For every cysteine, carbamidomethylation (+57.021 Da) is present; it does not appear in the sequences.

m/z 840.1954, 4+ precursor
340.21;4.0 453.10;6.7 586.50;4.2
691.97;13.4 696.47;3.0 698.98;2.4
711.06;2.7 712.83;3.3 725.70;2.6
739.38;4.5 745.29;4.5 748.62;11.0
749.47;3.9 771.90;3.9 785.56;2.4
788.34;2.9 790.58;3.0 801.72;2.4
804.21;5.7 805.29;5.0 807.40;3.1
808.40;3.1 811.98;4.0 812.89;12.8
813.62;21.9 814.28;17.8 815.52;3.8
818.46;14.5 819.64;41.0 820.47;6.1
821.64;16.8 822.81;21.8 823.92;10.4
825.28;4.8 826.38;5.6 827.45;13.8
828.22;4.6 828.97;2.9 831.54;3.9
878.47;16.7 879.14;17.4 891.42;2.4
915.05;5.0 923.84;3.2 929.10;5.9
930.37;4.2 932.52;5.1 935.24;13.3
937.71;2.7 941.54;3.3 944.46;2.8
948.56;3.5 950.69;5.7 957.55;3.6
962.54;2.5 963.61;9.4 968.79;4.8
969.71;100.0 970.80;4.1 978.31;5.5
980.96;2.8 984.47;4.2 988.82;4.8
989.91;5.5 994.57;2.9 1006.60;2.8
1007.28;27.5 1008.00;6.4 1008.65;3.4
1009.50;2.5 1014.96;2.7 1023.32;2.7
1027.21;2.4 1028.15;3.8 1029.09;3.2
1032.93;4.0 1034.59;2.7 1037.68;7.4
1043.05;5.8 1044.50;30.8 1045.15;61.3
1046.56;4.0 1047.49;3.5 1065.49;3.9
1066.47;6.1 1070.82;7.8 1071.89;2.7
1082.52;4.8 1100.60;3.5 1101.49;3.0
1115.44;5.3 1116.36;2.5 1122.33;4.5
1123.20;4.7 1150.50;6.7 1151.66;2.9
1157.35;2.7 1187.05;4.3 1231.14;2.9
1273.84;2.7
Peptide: ILLLPYVSSELNM(ox)IIM(ox)LPDEHVELSTVEK
Chance of being right: 99%
PTMs: oxidation on M13 and oxidation on M16; Formula: C151H249N33O48S2; Precursor error: +0.8 ppm; Intensity explained: 18%; Bonds covered: 6 of 28; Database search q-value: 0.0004; Residues whose order the peaks leave open: L4-M13, M16-L17, P18-K29
Ions assigned: 340.21 = b3, 691.97 = y12²⁺, 748.62 = y13²⁺ or y19³⁺, 812.89 = y14-H2O²⁺, 821.64 = y14²⁺, 878.47 = y15²⁺, 935.24 = y16²⁺, 1007.28 = y26³⁺, 1044.50 = y27³⁺

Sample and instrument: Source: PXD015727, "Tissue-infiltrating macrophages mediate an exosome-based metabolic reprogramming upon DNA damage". The sample under study is from Mus musculus. Recorded for this sample: run type: fraction series; material: bone marrow-derived macrophage conditioned medium; medium: serum-free medium; time: 24 hours culture; extract: SDS-PAGE gel slices, in-gel trypsin digest. Cleavage enzyme: trypsin. The spectra were recorded on LTQ Orbitrap. Fragment masses are of low resolution, good to about 0.5 m/z.